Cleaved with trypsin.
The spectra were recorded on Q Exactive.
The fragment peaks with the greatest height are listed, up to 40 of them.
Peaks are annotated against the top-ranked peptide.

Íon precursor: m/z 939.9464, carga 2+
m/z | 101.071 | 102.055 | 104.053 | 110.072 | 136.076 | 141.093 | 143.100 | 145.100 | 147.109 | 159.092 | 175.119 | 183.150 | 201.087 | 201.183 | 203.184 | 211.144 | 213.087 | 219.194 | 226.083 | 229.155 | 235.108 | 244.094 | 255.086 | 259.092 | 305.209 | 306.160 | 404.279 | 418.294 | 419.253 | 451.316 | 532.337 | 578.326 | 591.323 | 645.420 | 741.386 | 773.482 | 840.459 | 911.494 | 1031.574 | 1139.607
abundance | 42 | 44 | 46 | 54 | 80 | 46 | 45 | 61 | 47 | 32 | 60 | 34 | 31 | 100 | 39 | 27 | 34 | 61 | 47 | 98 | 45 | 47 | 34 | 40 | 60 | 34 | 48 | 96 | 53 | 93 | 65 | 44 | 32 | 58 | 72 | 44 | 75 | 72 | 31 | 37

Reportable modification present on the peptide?
Yes, modified as follows: an iTRAQ 8-plex tag on the N-terminus and carbamidomethylation on C2.

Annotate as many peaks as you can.
b(1) = 418.294, b(2) = 578.326, b(3) = 741.386, b(4) = 840.459, b(5) = 911.494, b(7) = 1139.607, E immonium = 102.055, M immonium = 104.053, Y immonium = 136.076

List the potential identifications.
1) [iTRAQ8plex]-LC[Carbamidomethyl]YVALDFENEMA (98%)

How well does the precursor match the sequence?
The error is -3.4 ppm, given a calculated m/z of 939.9496.

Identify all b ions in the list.
b1, b2, b3, b4, b5 and b7.